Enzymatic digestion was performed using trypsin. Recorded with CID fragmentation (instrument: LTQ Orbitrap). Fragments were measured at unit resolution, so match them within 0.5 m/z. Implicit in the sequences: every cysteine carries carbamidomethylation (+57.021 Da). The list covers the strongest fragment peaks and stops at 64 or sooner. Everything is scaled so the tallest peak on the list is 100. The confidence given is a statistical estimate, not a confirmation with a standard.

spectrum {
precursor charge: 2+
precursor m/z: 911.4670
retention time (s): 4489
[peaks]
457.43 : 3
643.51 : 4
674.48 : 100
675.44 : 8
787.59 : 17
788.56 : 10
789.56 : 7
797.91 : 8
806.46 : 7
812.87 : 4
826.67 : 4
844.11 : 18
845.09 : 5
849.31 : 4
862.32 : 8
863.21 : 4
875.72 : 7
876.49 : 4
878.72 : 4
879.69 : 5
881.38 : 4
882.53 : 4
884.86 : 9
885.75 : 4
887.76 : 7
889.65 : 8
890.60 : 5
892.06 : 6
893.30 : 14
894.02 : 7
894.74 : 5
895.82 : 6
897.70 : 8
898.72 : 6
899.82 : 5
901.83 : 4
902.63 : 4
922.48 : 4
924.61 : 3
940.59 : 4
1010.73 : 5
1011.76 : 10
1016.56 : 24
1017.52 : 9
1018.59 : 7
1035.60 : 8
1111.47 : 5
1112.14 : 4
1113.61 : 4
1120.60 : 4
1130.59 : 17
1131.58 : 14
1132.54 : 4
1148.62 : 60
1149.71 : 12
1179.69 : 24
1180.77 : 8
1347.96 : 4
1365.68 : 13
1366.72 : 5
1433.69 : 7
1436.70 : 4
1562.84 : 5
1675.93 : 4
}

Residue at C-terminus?
Lysine, K.

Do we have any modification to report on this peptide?
Negative.

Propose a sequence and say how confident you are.
NLSAAWYTQIPGMEIK (99%)

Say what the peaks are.
- 457.43: b5+
- 643.51: b6+
- 674.48: y6+
- 675.44: y6+ iso1
- 787.59: y7+
- 788.56: y7+ iso1
- 797.91: y14++
- 806.46: b7+
- 897.70: y8-H2O+
- 902.63: p-H2O++
- 1016.56: y9+
- 1035.60: b9+
- 1130.59: b10-H2O+
- 1148.62: b10+
- 1149.71: b10+ iso1
- 1179.69: y10+
- 1180.77: y10+ iso1
- 1365.68: y11+
- 1366.72: y11+ iso1
- 1433.69: b13+
- 1436.70: y12+
- 1562.84: b14+
- 1675.93: b15+